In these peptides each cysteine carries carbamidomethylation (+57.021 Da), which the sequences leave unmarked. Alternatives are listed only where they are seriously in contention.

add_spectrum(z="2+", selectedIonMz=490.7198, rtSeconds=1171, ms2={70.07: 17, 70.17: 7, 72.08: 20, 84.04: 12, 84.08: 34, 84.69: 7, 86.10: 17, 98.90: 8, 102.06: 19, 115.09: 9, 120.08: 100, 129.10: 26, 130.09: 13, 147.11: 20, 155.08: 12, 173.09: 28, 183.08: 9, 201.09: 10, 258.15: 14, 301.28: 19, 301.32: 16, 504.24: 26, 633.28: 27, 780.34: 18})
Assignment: EAFENNEK
ID confidence: near certain
Could also be: none close
Modified residues: none; Molecular formula: C41H61N11O17; Theoretical neutral mass: 979.4247 Da; Matched intensity: 73%; Bond coverage: 4 of 7; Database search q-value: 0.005; Measured neutral mass: 979.425 Da; Residues whose order the peaks leave open: E1-A2, N5-E7
Peak identities: 147.11 (y1+) | 504.24 (y4+) | 633.28 (y5+) | 780.34 (y6+) | 201.09 (b2+) | 129.10 (y1-H2O+) | 130.09 (y1-NH3+) | 258.15 (y2-H2O+) | 183.08 (b2-H2O+) | 102.06 (a1+) | 173.09 (a2+) | 84.04 (immonium E-H2O) | 84.08 (immonium K-NH3) | 120.08 (immonium F)

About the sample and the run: The material is from Homo sapiens. The sample was digested using trypsin. Ions fragmented via HCD.